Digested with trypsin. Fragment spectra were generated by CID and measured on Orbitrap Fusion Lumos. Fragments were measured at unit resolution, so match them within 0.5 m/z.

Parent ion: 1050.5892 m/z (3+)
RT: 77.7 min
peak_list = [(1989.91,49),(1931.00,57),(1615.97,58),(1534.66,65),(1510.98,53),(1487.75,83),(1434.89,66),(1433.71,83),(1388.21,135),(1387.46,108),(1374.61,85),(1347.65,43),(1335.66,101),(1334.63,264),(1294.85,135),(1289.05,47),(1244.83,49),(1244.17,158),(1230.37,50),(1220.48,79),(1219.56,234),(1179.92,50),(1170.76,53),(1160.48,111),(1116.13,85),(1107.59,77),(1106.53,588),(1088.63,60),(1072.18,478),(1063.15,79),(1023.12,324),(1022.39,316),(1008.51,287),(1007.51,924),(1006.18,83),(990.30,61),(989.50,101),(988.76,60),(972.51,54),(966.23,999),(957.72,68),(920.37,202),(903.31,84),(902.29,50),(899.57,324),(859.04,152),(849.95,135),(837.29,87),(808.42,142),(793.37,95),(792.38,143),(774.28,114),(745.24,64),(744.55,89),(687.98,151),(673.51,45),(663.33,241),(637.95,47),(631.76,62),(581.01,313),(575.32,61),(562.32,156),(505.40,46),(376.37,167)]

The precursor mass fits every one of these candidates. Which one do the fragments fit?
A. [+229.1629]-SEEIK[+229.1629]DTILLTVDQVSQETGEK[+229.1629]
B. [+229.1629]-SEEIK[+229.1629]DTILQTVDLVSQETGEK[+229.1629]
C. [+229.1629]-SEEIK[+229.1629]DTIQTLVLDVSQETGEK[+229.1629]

Option B: [+229.1629]-SEEIK[+229.1629]DTILQTVDLVSQETGEK[+229.1629]. Ion matches (b and y): 24 for A, 33 for B and 26 for C.

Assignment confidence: 99%
Fragment annotation: 376.37: y1 +K[+229.1629] | 505.40: y2 +E | 562.32: y3 +G | 663.33: y4 +T | 792.38: y5 +E | 920.37: y6 +Q | 1007.51: y7 +S | 1106.53: y8 +V | 1219.56: y9 +L | 1334.63: y10 +D | 1433.71: y11 +V | 1534.66: y12 +T | 1989.91: y16 | 575.32: b3 +[+229.1629]-SEE | 1160.48: b6 +IK[+229.1629]D | 581.01: b6^2 | 631.76: b7^2 +T | 1374.61: b8 +I | 687.98: b8^2 | 1487.75: b9 +L | 744.55: b9^2 | 1615.97: b10 +Q | 808.42: b10^2 | 859.04: b11^2 +T | 1931.00: b13 +VD | 966.23: b13^2 | 1022.39: b14^2 +L | 1072.18: b15^2 +V | 1116.13: b16^2 +S | 1179.92: b17^2 +Q | 1244.17: b18^2 +E | 1294.85: b19^2 +T | 1388.21: b21^2 +GE | 774.28: y5-H2O | 903.31: y6-NH3 | 989.50: y7-H2O | 1088.63: y8-H2O | 849.95: b11-H2O^2 | 899.57: b12-H2O^2 | 1063.15: b15-H2O^2 | 1170.76: b17-H2O^2 | 793.37: y5+i | 1008.51: y7+i | 1107.59: y8+i | 1220.48: y9+i | 1335.66: y10+i | 1434.89: y11+i